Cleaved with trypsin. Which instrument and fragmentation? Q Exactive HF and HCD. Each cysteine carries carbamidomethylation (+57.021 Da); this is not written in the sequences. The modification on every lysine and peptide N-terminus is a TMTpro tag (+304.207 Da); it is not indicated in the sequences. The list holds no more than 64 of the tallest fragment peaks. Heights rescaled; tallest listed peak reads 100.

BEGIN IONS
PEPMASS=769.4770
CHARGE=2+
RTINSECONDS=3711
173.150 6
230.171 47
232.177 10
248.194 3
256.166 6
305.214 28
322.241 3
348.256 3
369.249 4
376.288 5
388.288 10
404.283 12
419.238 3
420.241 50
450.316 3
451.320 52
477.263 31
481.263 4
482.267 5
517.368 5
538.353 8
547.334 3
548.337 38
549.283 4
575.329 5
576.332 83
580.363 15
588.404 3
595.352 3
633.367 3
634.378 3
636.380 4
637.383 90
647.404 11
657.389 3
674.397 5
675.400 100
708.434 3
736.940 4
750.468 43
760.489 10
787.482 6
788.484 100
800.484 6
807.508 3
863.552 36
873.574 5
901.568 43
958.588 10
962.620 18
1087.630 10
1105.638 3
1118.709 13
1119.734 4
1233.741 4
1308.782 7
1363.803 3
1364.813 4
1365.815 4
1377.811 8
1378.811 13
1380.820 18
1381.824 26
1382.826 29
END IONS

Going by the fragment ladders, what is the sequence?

The precursor sits at m/z 769.4770 with charge 2+, so the neutral mass is 1536.939 Da.

y ladder, starting at 19.018 for water plus a proton, read from the C-terminus:
y1 451.320: +432.302 = K(+304.21)
y2 580.363: +129.043 = E
y3 637.383: +57.020 = G
y4 750.468: +113.085 = L/I
y5 863.552: +113.084 = L/I
y6 962.620: +99.068 = V
y? 1118.709: +156.089 = possibly R, or G + V
MH+ minus the last y ion: 419.24 = D with the terminal +304.21

The b ladder begins at 1.007 (a proton) and is read from the N-terminus:
b1 420.241: +419.234 = D with the terminal +304.21
b2 477.263: +57.022 = G
b3 576.332: +99.069 = V
b4 675.400: +99.068 = V
b5 788.484: +113.084 = L/I
b6 901.568: +113.084 = L/I
b7 958.588: +57.020 = G
b8 1087.630: +129.042 = E
Going from the last b ion to the whole peptide (MH+ minus water): 432.31 = K(+304.21)

Answer: the peptide is DGVVLIGEK, with calculated mass 1536.937 Da. The steps do not tell L from I, so the letters chosen there are not shown by the ladders.

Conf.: very strong, 99%
Marked peaks:
256.166 internal GVV
305.214 whole tag
369.249 internal GVVL
420.241 b1
451.320 y1
477.263 b2
548.337 a3
576.332 b3
580.363 y2
637.383 y3
647.404 a4
657.389 b4-H2O
675.400 b4
750.468 y4
760.489 a5
788.484 b5
863.552 y5
873.574 a6
901.568 b6
958.588 b7
962.620 y6
1087.630 b8
1118.709 y8